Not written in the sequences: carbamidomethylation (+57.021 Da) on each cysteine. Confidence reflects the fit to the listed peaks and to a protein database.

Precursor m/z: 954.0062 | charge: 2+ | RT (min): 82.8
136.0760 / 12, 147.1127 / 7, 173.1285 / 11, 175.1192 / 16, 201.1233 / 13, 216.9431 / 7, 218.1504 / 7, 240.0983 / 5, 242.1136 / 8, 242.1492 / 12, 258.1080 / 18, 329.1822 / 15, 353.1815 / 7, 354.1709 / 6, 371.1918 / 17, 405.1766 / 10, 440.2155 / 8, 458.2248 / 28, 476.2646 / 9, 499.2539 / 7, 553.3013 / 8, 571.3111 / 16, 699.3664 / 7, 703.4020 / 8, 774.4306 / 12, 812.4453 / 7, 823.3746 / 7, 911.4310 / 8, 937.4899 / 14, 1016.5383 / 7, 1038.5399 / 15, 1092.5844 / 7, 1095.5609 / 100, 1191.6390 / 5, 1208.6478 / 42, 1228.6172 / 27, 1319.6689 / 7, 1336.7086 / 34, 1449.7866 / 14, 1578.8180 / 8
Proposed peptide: SLQELQIGTYANIAMVR
Confidence in the match: near certain
Other possibilities: none in contention
Molecular formula: C83H139N23O26S
Theoretical neutral mass: 1905.9982 Da
Explained intensity: 80%
Bonds covered: 11 of 16
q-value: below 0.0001
Taxon: Mus musculus
Stretches of unproven order: S1-L2, A11-I13, A14-V16
Fragment ions: immonium Y 136.0760, a2 173.1285, y1 175.1192, b2 201.1233, internal-QE-H2O 240.0983, internal-LQ 242.1492, internal-QE 258.1080, b3 329.1822, internal-LQE-H2O 353.1815, internal-LQE 371.1918, b4-H2O 440.2155, b4 458.2248, y4 476.2646, internal-QELQ 499.2539, b5-H2O 553.3013, b5 571.3111, b6 699.3664, y7 774.4306, b7 812.4453, y8 937.4899, y9 1038.5399, y10 1095.5609, y11 1208.6478, y12-NH3 1319.6689, y12 1336.7086, y13 1449.7866, y14 1578.8180

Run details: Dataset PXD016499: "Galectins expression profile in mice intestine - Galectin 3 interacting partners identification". In terms of species, the sample is from Mus musculus. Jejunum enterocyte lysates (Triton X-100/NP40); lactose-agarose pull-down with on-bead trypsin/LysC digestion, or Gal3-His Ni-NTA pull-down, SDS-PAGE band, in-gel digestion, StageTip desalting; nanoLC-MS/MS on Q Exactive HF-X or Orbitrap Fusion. The sample: strain: C57BL/6; material: jejunum enterocytes. The digesting enzyme was trypsin. Fragmentation type: HCD.